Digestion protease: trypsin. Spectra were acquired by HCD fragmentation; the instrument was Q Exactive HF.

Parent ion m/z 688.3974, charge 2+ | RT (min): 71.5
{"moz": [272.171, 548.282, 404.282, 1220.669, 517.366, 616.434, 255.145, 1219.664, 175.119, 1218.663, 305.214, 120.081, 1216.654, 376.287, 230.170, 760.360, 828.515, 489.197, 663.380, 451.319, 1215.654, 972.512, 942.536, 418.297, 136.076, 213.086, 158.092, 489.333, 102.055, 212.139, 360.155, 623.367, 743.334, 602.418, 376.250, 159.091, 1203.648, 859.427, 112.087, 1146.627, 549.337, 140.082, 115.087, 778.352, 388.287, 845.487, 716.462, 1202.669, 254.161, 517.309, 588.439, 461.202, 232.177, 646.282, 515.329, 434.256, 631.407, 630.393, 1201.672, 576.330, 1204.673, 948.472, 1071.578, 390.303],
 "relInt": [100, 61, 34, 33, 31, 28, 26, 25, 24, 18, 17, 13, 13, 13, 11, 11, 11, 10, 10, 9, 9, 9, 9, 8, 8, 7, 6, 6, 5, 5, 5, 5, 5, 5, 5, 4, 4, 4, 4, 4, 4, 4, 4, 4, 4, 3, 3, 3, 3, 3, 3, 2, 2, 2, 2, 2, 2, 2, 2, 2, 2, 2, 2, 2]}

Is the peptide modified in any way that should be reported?
Yes, list a TMTpro tag on the N-terminus.

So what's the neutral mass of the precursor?
Applying (m/z − 1.00728) × 2 yields 1374.780 Da.

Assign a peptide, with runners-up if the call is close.
(+304.21)-VIVPDFEPR
Certainty: secure

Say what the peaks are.
mz,ion
102.055,Imm-E
112.087,Imm-R-NH3
120.081,Imm-F
158.092,y1-NH3
175.119,y1
213.086,int(PD)
254.161,y2-H2O
255.145,y2-NH3
272.171,y2
305.214,cleaved tag
360.155,int(PDF)
376.287,a1
404.282,b1
489.197,int(PDFE)
517.366,b2
548.282,y4
588.439,a3
616.434,b3
646.282,y5-NH3
743.334,y6-NH3
760.360,y6
828.515,b5
859.427,y7
972.512,y8
1201.672,b8
1202.669,b8 iso1